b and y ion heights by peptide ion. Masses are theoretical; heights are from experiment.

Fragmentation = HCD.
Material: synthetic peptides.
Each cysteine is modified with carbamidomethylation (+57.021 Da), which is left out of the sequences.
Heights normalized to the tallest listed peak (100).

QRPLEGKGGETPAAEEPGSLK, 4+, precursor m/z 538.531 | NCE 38
(147.113,19) = y1
(251.155,19) = y5 2+
(260.197,11) = y2
(285.167,35) = b2
(341.188,2) = b6 2+
(347.229,10) = y3
(385.204,2) = b11 3+
(404.250,14) = y4
(433.746,2) = b8 2+
(495.304,5) = b4
(499.761,5) = y10 2+
(501.303,100) = y5
(526.778,9) = b10 2+
(577.302,33) = b11 2+
(624.346,19) = b5
(625.828,4) = b12 2+
(630.346,15) = y6
(661.347,14) = b13 2+
(681.368,16) = b6
(696.865,5) = b14 2+
(759.388,18) = y7
(761.386,4) = b15 2+
(809.463,8) = b7
(830.425,23) = y8
(901.463,8) = y9
(923.506,2) = b9
(1052.548,4) = b10
(1153.596,2) = b11

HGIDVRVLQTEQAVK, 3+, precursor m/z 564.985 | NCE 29
(147.113,20) = y1
(195.088,15) = b2
(246.181,9) = y2
(308.172,5) = b3
(317.218,3) = y3
(339.688,2) = b6 2+
(423.199,52) = b4
(445.277,2) = y4
(509.793,4) = b9 2+
(560.317,6) = b10 2+
(624.838,17) = b11 2+
(635.878,100) = y11 2+
(675.367,7) = y6
(688.868,35) = b12 2+
(693.391,7) = y12 2+
(724.386,48) = b13 2+
(749.933,15) = y13 2+
(773.920,11) = b14 2+
(778.444,54) = y14 2+
(916.510,1) = y8

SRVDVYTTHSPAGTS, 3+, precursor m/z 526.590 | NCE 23
(106.050,60) = y1
(207.098,21) = y2
(264.119,6) = y3
(458.236,7) = b4
(519.241,3) = y6
(530.265,6) = b9 2+
(557.304,10) = b5
(573.781,22) = b10 2+
(657.826,65) = b12 2+
(686.336,100) = b13 2+
(720.367,6) = b6
(736.860,86) = b14 2+
(858.395,4) = y9
(1146.554,4) = b10

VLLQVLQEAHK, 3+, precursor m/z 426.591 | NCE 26
(147.113,11) = y1
(213.160,53) = b2
(284.172,17) = y2
(306.659,2) = y5 2+
(326.244,6) = b3
(355.209,7) = y3
(363.201,8) = y6 2+
(412.735,12) = y7 2+
(454.302,23) = b4
(476.764,29) = y8 2+
(484.251,26) = y4
(533.306,79) = y9 2+
(553.371,12) = b5
(589.848,32) = y10 2+
(612.310,47) = y5
(666.455,1) = b6
(725.394,67) = y6
(824.462,100) = y7
(952.521,17) = y8
(1065.605,1) = y9

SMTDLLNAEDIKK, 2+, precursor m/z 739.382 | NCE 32
(147.113,17) = y1
(219.080,79) = b2
(275.208,33) = y2
(320.127,17) = b3
(388.292,23) = y3
(435.154,41) = b4
(465.766,3) = y8 2+
(503.319,18) = y4
(522.308,8) = y9 2+
(548.238,20) = b5
(579.822,5) = y10 2+
(630.346,20) = y11 2+
(632.361,16) = y5
(661.323,5) = b6
(695.866,3) = y12 2+
(703.398,32) = y6
(775.365,2) = b7
(817.441,100) = y7
(846.403,3) = b8
(930.525,91) = y8
(1043.609,32) = y9
(1090.472,1) = b10
(1158.636,32) = y10
(1259.684,49) = y11

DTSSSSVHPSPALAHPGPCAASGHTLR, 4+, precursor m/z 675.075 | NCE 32
(175.119,8) = y1
(217.082,40) = b2
(263.658,3) = y4 2+
(288.203,1) = y2
(292.169,2) = y5 2+
(304.114,1) = b3
(335.685,3) = y6 2+
(371.204,1) = y7 2+
(389.251,4) = y3
(391.146,1) = b4
(406.722,1) = y8 2+
(408.536,3) = y12 3+
(454.223,2) = y13 3+
(486.738,1) = y9 2+
(526.310,2) = y4
(535.264,19) = y10 2+
(563.775,9) = y11 2+
(571.627,7) = y17 3+
(583.331,6) = y5
(600.637,1) = y18 3+
(612.301,100) = y12 2+
(629.288,1) = b19 3+
(632.988,5) = y19 3+
(669.320,3) = b14 2+
(670.363,11) = y6
(678.674,11) = y20 3+
(680.831,8) = y13 2+
(716.349,2) = y14 2+
(740.708,2) = y22 3+
(741.400,10) = y7
(769.719,8) = y23 3+
(772.891,2) = y15 2+
(798.729,17) = y24 3+
(801.337,3) = b8
(812.437,7) = y8
(827.740,41) = y25 3+
(856.936,14) = y17 2+
(861.422,1) = y26 3+
(900.452,6) = y18 2+
(948.979,41) = y19 2+
(972.468,1) = y9
(1017.508,6) = y20 2+
(1069.521,5) = y10
(1126.542,5) = y11
(1223.595,23) = y12
(1337.633,2) = b14
(1360.654,2) = y13

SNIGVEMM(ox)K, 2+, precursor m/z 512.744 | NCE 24
(147.113,3) = y1
(202.082,93) = b2
(294.148,4) = y2
(315.166,18) = b3
(355.664,1) = y6 2+
(372.188,6) = b4
(412.206,16) = y7 2+
(425.189,7) = y3
(469.228,2) = y8 2+
(471.256,4) = b5
(554.231,31) = y4
(600.299,1) = b6
(653.300,17) = y5
(710.321,100) = y6
(731.339,1) = b7
(823.405,33) = y7
(878.375,1) = b8
(937.448,1) = y8

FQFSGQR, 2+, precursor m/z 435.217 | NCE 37
(175.119,27) = y1
(276.134,19) = b2
(303.178,3) = y2
(360.199,15) = y3
(447.231,49) = y4
(594.299,100) = y5
(722.358,12) = y6

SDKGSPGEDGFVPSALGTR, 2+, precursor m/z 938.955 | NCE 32
(175.119,5) = y1
(203.066,1) = b2
(276.167,1) = y2
(331.161,5) = b3
(333.188,8) = y3
(388.183,12) = b4
(446.272,5) = y4
(475.215,45) = b5
(517.309,4) = y5
(572.267,2) = b6
(604.341,3) = y6
(629.289,2) = b7
(701.394,85) = y7
(701.852,18) = y14 2+
(745.368,5) = y15 2+
(758.332,5) = b8
(800.462,17) = y8
(837.926,24) = y17 2+
(873.358,10) = b9
(895.439,3) = y18 2+
(947.531,6) = y9
(1004.552,46) = y10
(1077.448,4) = b11
(1119.579,22) = y11
(1176.517,12) = b12
(1248.622,5) = y12
(1305.643,13) = y13
(1402.696,100) = y14
(1489.728,12) = y15
(1544.723,1) = b16
(1546.750,23) = y16

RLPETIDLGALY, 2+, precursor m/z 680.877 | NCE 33
(182.081,18) = y1
(270.192,4) = b2
(295.165,26) = y2
(413.227,11) = b7 2+
(469.769,8) = b8 2+
(496.288,3) = b4
(498.280,22) = b9 2+
(533.798,4) = b10 2+
(597.336,6) = b5
(710.420,9) = b6
(825.446,45) = b7
(938.531,7) = b8
(995.552,35) = b9
(1066.589,100) = b10
(1179.673,10) = b11

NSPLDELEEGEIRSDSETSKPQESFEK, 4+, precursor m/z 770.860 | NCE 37
(147.113,34) = y1
(202.082,23) = b2
(276.155,10) = y2
(299.135,9) = b3
(423.224,4) = y3
(432.709,19) = y7 2+
(437.214,3) = y11 3+
(496.756,4) = y8 2+
(510.256,20) = y4
(590.796,5) = y10 2+
(623.306,4) = y16 3+
(639.298,14) = y5
(685.327,4) = y18 3+
(698.833,5) = y12 2+
(728.341,7) = y19 3+
(767.357,6) = y6
(772.028,4) = b21 3+
(809.050,5) = y21 3+
(864.410,100) = y7
(890.407,4) = y23 3+
(934.455,10) = y16 2+
(992.505,6) = y8
(1027.487,19) = y18 2+
(1079.537,9) = y9
(1084.479,6) = b10
(1092.009,13) = y19 2+
(1156.530,22) = y20 2+
(1157.538,15) = b21 2+
(1180.584,5) = y10
(1213.072,7) = y21 2+
(1277.593,5) = y22 2+
(1326.606,4) = b12
(1335.107,7) = y23 2+
(1396.659,5) = y12

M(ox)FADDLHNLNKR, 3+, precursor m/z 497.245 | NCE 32
(175.119,29) = y1
(209.132,1) = y3 2+
(265.674,1) = y4 2+
(295.111,11) = b2
(303.214,5) = y2
(322.696,6) = y5 2+
(366.148,5) = b3
(391.225,65) = y6 2+
(417.257,17) = y3
(423.676,1) = b7 2+
(447.767,67) = y7 2+
(505.281,27) = y8 2+
(530.341,32) = y4
(562.794,64) = y9 2+
(596.202,2) = b5
(598.313,100) = y10 2+
(644.384,99) = y5
(671.847,38) = y11 2+
(709.286,4) = b6
(781.443,31) = y6
(894.527,3) = y7
(1009.554,2) = y8
(1124.581,2) = y9